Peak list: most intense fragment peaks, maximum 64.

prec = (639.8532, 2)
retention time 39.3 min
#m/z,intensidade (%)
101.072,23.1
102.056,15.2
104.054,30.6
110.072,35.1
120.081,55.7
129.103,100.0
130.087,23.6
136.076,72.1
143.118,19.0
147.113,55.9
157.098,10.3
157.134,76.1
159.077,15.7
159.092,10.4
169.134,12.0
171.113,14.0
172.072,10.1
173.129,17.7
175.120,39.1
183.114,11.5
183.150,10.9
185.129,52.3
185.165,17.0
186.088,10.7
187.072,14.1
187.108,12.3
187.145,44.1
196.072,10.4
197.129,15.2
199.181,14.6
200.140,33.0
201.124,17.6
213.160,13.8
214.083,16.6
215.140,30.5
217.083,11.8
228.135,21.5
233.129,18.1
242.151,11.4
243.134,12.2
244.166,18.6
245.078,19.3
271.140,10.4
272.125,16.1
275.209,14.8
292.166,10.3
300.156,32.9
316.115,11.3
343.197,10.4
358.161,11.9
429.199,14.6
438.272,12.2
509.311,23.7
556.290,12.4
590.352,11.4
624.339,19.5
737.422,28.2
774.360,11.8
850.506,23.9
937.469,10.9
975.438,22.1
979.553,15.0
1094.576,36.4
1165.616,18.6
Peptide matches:
1. LADELIDAYKK [50%]
2. LADELLDAYKK [50%]
Leucine and isoleucine cannot be told apart here.
Fragment assignments (top candidate): 147.113 = y1; 275.209 = y2; 438.272 = y3; 509.311 = y4; 624.339 = y5; 737.422 = y6; 850.506 = y7; 979.553 = y8; 1094.576 = y9; 1165.616 = y10; 185.129 = b2; 300.156 = b3; 429.199 = b4; 129.103 = y1-H2O; 130.087 = y1-NH3; 157.134 = a2; 316.115 = int(ADE); 358.161 = int(DEL); 102.056 = Imm-E; 136.076 = Imm-Y

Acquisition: The study asks how complete ammonia oxidizers (comammox Nitrospira), ammonia-oxidizing bacteria and archaea contribute to nitrification in oligotrophic carbonate-rock groundwater with different ammonium and oxygen levels. Metaproteomics of filtered groundwater biomass from four wells (oxic and oxygen-deficient aquifers) was used to confirm in situ expression of nitrification proteins, alongside qPCR, amplicon, metagenomic and 15N-incubation data. enzyme=trypsin. These are HCD spectra acquired on Q Exactive HF.